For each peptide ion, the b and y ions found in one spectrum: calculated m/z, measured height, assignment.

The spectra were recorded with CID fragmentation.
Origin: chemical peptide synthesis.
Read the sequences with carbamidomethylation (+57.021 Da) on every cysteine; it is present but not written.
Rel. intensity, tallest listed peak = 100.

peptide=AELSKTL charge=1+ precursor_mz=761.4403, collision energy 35
- 314.171 | 8 "b3"
- 361.245 | 10 "y3"
- 401.203 | 51 "b4"
- 448.277 | 13 "y4"
- 529.298 | 61 "b5"
- 561.361 | 27 "y5"
- 630.346 | 100 "b6"

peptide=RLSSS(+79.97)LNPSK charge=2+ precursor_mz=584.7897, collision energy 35
- 234.145 | 9 "y2"
- 270.192 | 9 "b2"
- 331.198 | 100 "y3"
- 357.224 | 6 "b3"
- 363.165 | 2 "y6 2+"
- 419.695 | 3 "b7 2+"
- 444.257 | 7 "b4"
- 445.241 | 27 "y4"
- 450.197 | 2 "y8 2+"
- 468.221 | 7 "b8 2+"
- 506.739 | 5 "y9 2+"
- 511.737 | 9 "b9 2+"
- 558.325 | 47 "y5"
- 611.255 | 3 "b5"
- 724.339 | 3 "b6"
- 725.323 | 3 "y6"
- 812.355 | 3 "y7"
- 838.382 | 96 "b7"
- 899.387 | 8 "y8"
- 935.435 | 3 "b8"
- 1012.471 | 2 "y9"
- 1022.467 | 9 "b9"

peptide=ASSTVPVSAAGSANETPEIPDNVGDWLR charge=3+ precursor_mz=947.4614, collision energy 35
- 430.225 | 3 "y7 2+"
- 446.225 | 12 "b5"
- 474.282 | 3 "y3"
- 536.265 | 21 "y9 2+"
- 543.277 | 2 "b6"
- 589.309 | 3 "y4"
- 592.807 | 8 "y10 2+"
- 642.346 | 4 "b7"
- 646.331 | 14 "y5"
- 657.328 | 3 "y11 2+"
- 705.854 | 40 "y12 2+"
- 729.378 | 3 "b8"
- 745.399 | 5 "y6"
- 756.378 | 20 "y13 2+"
- 800.415 | 13 "b9"
- 820.899 | 5 "y14 2+"
- 859.442 | 9 "y7"
- 871.452 | 11 "b10"
- 877.921 | 9 "y15 2+"
- 913.439 | 7 "y16 2+"
- 928.473 | 25 "b11"
- 956.955 | 3 "y17 2+"
- 974.469 | 3 "y8"
- 985.466 | 28 "y18 2+"
- 1015.505 | 5 "b12"
- 1020.985 | 22 "y19 2+"
- 1056.503 | 8 "y20 2+"
- 1071.522 | 76 "y9"
- 1086.543 | 4 "b13"
- 1100.019 | 16 "y21 2+"
- 1149.553 | 11 "y22 2+"
- 1184.606 | 5 "y10"
- 1198.080 | 100 "y23 2+"
- 1200.585 | 10 "b14"
- 1247.614 | 6 "y24 2+"
- 1298.138 | 5 "y25 2+"
- 1313.648 | 2 "y11"
- 1329.628 | 10 "b15"
- 1341.654 | 2 "y26 2+"
- 1410.701 | 11 "y12"
- 1430.676 | 19 "b16"
- 1656.771 | 3 "b18"
- 1769.855 | 5 "b19"

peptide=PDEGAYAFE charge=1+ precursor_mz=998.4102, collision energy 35
- 295.129 | 5 "y2"
- 342.130 | 8 "b3"
- 399.151 | 7 "b4"
- 470.188 | 14 "b5"
- 529.229 | 8 "y4"
- 600.266 | 1 "y5"
- 633.251 | 50 "b6"
- 657.288 | 3 "y6"
- 704.289 | 85 "b7"
- 786.330 | 10 "y7"
- 851.357 | 100 "b8"
- 901.357 | 4 "y8"

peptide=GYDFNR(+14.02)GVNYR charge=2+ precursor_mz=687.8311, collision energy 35
- 221.092 | 1 "b2"
- 336.119 | 2 "b3"
- 338.182 | 3 "y2"
- 389.720 | 1 "y6 2+"
- 446.741 | 2 "y7 2+"
- 452.225 | 4 "y3"
- 483.187 | 1 "b4"
- 519.244 | 1 "b9 2+"
- 520.275 | 100 "y8 2+"
- 551.294 | 2 "y4"
- 577.789 | 7 "y9 2+"
- 597.230 | 1 "b5"
- 600.775 | 1 "b10 2+"
- 608.315 | 18 "y5"
- 767.347 | 4 "b6"
- 923.437 | 5 "b8"
- 1037.480 | 6 "b9"
- 1039.543 | 1 "y8"
- 1200.543 | 5 "b10"

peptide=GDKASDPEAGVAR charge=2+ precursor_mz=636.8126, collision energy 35
- 301.151 | 2 "b3"
- 336.153 | 1 "b7 2+"
- 372.188 | 9 "b4"
- 402.246 | 5 "y4"
- 459.220 | 4 "b5"
- 473.283 | 7 "y5"
- 550.788 | 23 "y11 2+"
- 574.247 | 59 "b6"
- 608.302 | 1 "y12 2+"
- 699.378 | 100 "y7"
- 800.342 | 3 "b8"
- 814.405 | 10 "y8"
- 871.379 | 1 "b9"
- 901.437 | 27 "y9"
- 972.474 | 21 "y10"
- 1027.469 | 2 "b11"
- 1098.506 | 1 "b12"

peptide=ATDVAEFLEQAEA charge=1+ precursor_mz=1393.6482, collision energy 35
- 734.336 | 7 "b7"
- 807.388 | 4 "y7"
- 847.420 | 14 "b8"
- 936.431 | 2 "y8"
- 976.462 | 25 "b9"
- 1104.521 | 35 "b10"
- 1106.536 | 2 "y10"
- 1175.558 | 100 "b11"
- 1304.600 | 95 "b12"
- 1322.611 | 1 "y12"

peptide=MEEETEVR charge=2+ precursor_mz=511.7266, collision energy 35
- 175.119 | 4 "y1"
- 261.090 | 34 "b2"
- 274.187 | 11 "y2"
- 381.685 | 1 "y6 2+"
- 390.133 | 11 "b3"
- 403.230 | 7 "y3"
- 446.206 | 3 "y7 2+"
- 504.278 | 17 "y4"
- 519.176 | 3 "b4"
- 620.223 | 2 "b5"
- 633.320 | 22 "y5"
- 749.266 | 4 "b6"
- 762.363 | 100 "y6"
- 848.334 | 3 "b7"
- 891.405 | 18 "y7"

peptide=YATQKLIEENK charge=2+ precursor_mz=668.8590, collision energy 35
- 235.108 | 8 "b2"
- 261.156 | 22 "y2"
- 336.155 | 8 "b3"
- 353.200 | 6 "b6 2+"
- 373.208 | 6 "y6 2+"
- 390.198 | 11 "y3"
- 464.214 | 8 "b4"
- 501.285 | 17 "y8 2+"
- 519.241 | 36 "y4"
- 538.785 | 8 "b9 2+"
- 551.809 | 100 "y9 2+"
- 587.327 | 31 "y10 2+"
- 592.309 | 14 "b5"
- 595.806 | 8 "b10 2+"
- 632.325 | 39 "y5"
- 705.393 | 22 "b6"
- 745.409 | 56 "y6"
- 818.477 | 47 "b7"
- 873.504 | 39 "y7"
- 947.520 | 33 "b8"
- 1001.563 | 11 "y8"
- 1076.562 | 39 "b9"
- 1102.610 | 17 "y9"
- 1173.647 | 6 "y10"
- 1190.605 | 11 "b10"

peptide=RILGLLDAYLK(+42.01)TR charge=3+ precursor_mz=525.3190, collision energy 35
- 175.119 | 6 "y1"
- 223.640 | 1 "y3 2+"
- 270.192 | 1 "b2"
- 276.167 | 31 "y2"
- 277.195 | 7 "b5 2+"
- 280.182 | 14 "y4 2+"
- 333.737 | 3 "b6 2+"
- 361.713 | 19 "y5 2+"
- 383.277 | 2 "b3"
- 391.250 | 10 "b7 2+"
- 397.232 | 9 "y6 2+"
- 426.769 | 45 "b8 2+"
- 440.298 | 29 "b4"
- 446.272 | 80 "y3"
- 454.745 | 9 "y7 2+"
- 508.300 | 100 "b9 2+"
- 511.287 | 6 "y8 2+"
- 553.382 | 16 "b5"
- 559.356 | 64 "y4"
- 564.842 | 76 "b10 2+"
- 649.895 | 50 "b11 2+"
- 666.466 | 13 "b6"
- 700.419 | 21 "b12 2+"
- 709.424 | 2 "y12 2+"
- 722.420 | 35 "y5"
- 781.493 | 12 "b7"
- 793.457 | 4 "y6"
- 852.530 | 19 "b8"
- 908.484 | 5 "y7"
- 1015.594 | 17 "b9"

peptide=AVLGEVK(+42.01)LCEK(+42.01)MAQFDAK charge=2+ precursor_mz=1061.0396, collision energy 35
- 333.177 | 7 "y3"
- 470.261 | 9 "b5"
- 480.245 | 30 "y4"
- 569.329 | 13 "b6"
- 571.300 | 2 "b10 2+"
- 608.304 | 33 "y5"
- 635.284 | 2 "y10 2+"
- 656.352 | 2 "b11 2+"
- 679.341 | 59 "y6"
- 721.873 | 3 "b12 2+"
- 739.435 | 21 "b7"
- 757.391 | 3 "b13 2+"
- 776.879 | 8 "y12 2+"
- 810.381 | 53 "y7"
- 821.421 | 3 "b14 2+"
- 826.413 | 4 "y13 2+"
- 852.519 | 31 "b8"
- 890.934 | 4 "y14 2+"
- 894.955 | 4 "b15 2+"
- 919.445 | 8 "y15 2+"
- 952.468 | 6 "b16 2+"
- 975.987 | 25 "y16 2+"
- 980.487 | 26 "y8"
- 987.987 | 11 "b17 2+"
- 1012.550 | 23 "b9"
- 1025.521 | 14 "y17 2+"
- 1109.530 | 26 "y9"
- 1141.592 | 18 "b10"
- 1269.560 | 100 "y10"
- 1311.698 | 34 "b11"
- 1382.644 | 66 "y11"
- 1442.738 | 49 "b12"
- 1513.775 | 42 "b13"
- 1552.750 | 49 "y12"
- 1641.834 | 32 "b14"
- 1651.818 | 21 "y13"
- 1780.861 | 3 "y14"
- 1788.902 | 24 "b15"
- 1837.882 | 2 "y15"
- 1903.929 | 10 "b16"
- 1974.966 | 5 "b17"

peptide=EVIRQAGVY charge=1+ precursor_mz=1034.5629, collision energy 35
- 338.171 | 1 "y3"
- 342.202 | 2 "b3"
- 498.303 | 40 "b4"
- 537.267 | 3 "y5"
- 626.362 | 14 "b5"
- 693.368 | 11 "y6"
- 697.399 | 9 "b6"
- 754.421 | 24 "b7"
- 806.452 | 10 "y7"
- 853.489 | 100 "b8"
- 905.520 | 74 "y8"